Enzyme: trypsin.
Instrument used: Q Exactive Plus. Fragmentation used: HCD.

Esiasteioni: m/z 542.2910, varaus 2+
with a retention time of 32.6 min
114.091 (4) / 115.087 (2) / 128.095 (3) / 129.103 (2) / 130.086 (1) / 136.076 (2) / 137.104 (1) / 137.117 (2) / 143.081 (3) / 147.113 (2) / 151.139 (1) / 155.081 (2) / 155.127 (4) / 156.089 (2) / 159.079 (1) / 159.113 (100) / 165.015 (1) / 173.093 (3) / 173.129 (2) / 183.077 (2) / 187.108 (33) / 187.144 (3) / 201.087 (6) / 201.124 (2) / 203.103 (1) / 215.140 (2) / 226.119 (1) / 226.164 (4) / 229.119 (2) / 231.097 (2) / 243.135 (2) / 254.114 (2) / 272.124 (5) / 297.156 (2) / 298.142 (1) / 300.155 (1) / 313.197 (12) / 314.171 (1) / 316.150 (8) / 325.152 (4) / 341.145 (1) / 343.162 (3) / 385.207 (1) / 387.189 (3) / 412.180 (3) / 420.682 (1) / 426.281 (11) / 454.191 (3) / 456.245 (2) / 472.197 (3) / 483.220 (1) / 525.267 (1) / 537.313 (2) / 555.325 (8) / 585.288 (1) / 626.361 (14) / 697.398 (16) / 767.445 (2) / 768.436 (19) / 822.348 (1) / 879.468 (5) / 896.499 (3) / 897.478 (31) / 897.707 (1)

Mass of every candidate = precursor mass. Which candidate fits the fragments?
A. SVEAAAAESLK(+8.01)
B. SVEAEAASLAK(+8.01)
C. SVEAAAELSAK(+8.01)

Selected: C, SVEAAAELSAK(+8.01).

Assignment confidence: very high
Fragment ions: int AA-CO = 115.09; y1-H2O = 137.12; int AA = 143.08; y1 = 155.13; int SA = 159.08; a2 = 159.11; int EA-CO = 173.09; int LS-CO = 173.13; int EA-H2O = 183.08; b2 = 187.11; int EA = 201.09; int LS = 201.12; int EL-CO = 215.14; y2 = 226.16; int VE = 229.12; int EL = 243.14; int EAA-H2O = 254.11; int EAA = 272.12; b3-H2O = 298.14; int VEA = 300.16; y3 = 313.20; int AEL = 314.17; b3 = 316.15; int EAAA = 343.16; int AAEL = 385.21; b4 = 387.19; y4 = 426.28; y5-H2O = 537.31; y5 = 555.33; y6 = 626.36; y7 = 697.40; y8 = 768.44; y9-H2O = 879.47; y9 = 897.48